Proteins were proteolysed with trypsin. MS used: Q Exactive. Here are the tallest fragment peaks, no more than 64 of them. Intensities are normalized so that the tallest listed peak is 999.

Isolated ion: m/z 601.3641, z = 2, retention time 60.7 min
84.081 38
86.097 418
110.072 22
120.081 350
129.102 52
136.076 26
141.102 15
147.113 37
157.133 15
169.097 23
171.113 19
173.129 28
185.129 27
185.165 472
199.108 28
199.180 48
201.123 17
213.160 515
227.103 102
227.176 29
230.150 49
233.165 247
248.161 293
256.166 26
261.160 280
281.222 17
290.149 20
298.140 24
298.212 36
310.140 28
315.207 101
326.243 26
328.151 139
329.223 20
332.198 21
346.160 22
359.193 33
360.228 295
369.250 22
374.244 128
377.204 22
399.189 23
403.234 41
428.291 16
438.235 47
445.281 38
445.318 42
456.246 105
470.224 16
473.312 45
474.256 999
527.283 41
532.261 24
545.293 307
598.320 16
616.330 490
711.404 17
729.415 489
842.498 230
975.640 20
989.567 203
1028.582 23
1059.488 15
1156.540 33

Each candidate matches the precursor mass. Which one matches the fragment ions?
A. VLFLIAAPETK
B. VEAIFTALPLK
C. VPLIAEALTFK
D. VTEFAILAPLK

Chosen: A (VLFLIAAPETK). b and y ions matched to peaks: 12 for A, 1 for B, 1 for C and 3 for D.

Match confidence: very strong, 99%
Matched peaks: imm. K-NH3 84.081; imm. L/I 86.097; imm. F 120.081; y_1-H2O 129.102; int AP-CO 141.102; y_1 147.113; int IA-CO 157.133; int AP 169.097; int IA 185.129; a_2 185.165; int PE-CO 199.108; int LI-CO 199.180; b_2 213.160; int PE 227.103; int LI 227.176; y_2-H2O 230.150; int LF-CO 233.165; y_2 248.161; int IAA 256.166; int LF 261.160; int APE 298.140; int LIA 298.212; int PET-H2O 310.140; int PET 328.151; y_3-H2O 359.193; b_3 360.228; int LIAA 369.250; int LFL 374.244; y_3 377.204; int APET 399.189; int FLIA 445.281; a_4 445.318; y_4-H2O 456.246; b_4 473.312; y_4 474.256; y_5-H2O 527.283; y_5 545.293; y_6-H2O 598.320; y_6 616.330; y_7-H2O 711.404; y_7 729.415; y_8 842.498; y_9 989.567